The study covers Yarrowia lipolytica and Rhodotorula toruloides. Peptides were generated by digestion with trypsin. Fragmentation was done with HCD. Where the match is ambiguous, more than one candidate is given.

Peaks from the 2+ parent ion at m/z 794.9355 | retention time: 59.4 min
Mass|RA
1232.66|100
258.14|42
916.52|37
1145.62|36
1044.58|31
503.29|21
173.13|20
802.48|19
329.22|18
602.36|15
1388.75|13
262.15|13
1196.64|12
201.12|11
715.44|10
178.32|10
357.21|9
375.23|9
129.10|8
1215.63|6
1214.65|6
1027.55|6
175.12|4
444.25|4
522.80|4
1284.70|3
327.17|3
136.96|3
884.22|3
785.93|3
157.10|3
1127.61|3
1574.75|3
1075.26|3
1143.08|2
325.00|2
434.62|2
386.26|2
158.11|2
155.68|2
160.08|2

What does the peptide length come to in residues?
Residue count: 15.

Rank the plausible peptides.
SLGVSTQNSLVQLSR (confidence 99%)

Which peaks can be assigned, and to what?
129.10,int(GV-CO)
157.10,int(GV)
173.13,a(2)+
175.12,y(1)+
201.12,b(2)+
258.14,b(3)+
262.15,y(2)+
329.22,a(4)+
357.21,b(4)+
375.23,y(3)+
444.25,b(5)+
503.29,y(4)+
522.80,y(9)++
602.36,y(5)+
715.44,y(6)+
785.93,precursor-H2O++
802.48,y(7)+
916.52,y(8)+
1027.55,y(9)-NH3+
1044.58,y(9)+
1127.61,y(10)-H2O+
1145.62,y(10)+
1196.64,b(12)-H2O+
1214.65,b(12)+
1215.63,y(11)-NH3+
1232.66,y(11)+
1388.75,y(13)+

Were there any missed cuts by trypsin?
None.

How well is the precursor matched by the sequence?
The m/z calculates to 794.9363, so the error is -1.0 ppm.

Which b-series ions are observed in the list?
b2, b3, b4, b5 and b12.